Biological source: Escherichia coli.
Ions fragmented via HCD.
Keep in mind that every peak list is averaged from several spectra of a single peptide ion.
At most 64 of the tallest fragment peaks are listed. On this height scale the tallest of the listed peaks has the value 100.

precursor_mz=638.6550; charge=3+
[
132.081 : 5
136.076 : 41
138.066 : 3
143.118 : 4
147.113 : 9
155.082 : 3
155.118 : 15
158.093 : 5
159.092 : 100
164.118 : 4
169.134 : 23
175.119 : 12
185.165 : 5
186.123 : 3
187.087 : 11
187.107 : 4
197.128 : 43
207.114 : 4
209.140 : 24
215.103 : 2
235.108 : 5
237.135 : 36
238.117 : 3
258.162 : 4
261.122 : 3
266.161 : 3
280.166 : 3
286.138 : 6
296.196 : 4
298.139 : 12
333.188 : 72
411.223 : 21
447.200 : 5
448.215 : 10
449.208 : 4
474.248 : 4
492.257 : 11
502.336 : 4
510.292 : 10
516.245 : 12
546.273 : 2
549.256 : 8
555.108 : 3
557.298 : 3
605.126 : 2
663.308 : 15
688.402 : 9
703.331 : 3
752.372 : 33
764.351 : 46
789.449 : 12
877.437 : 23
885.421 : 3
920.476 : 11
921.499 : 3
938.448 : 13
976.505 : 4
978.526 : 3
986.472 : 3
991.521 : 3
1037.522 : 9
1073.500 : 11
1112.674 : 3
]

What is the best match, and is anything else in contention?
HVPGTPYWVITNTN(deam)TGR
Confidence in the match: 99%

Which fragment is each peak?
- immonium Y, 136.076
- internal PG, 155.082
- y1-NH3, 158.093
- immonium W, 159.092
- internal VP-CO, 169.134
- y1, 175.119
- internal VP, 197.128
- a2, 209.140
- b2, 237.135
- internal PY, 261.122
- y3, 333.188
- internal PYW, 447.200
- y4, 448.215
- b5-H2O, 474.248
- b5, 492.257
- internal PGTPY, 516.245
- internal PYWV, 546.273
- y6, 663.308
- b7, 752.372
- y7, 764.351
- y8, 877.437
- b8, 938.448
- y9, 976.505
- b9, 1037.522

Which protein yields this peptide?
Negative modulator of initiation of replication (seqA, P0AFY8), residues 139 to 155.

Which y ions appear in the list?
y1, y3, y4, y6, y7, y8 and y9.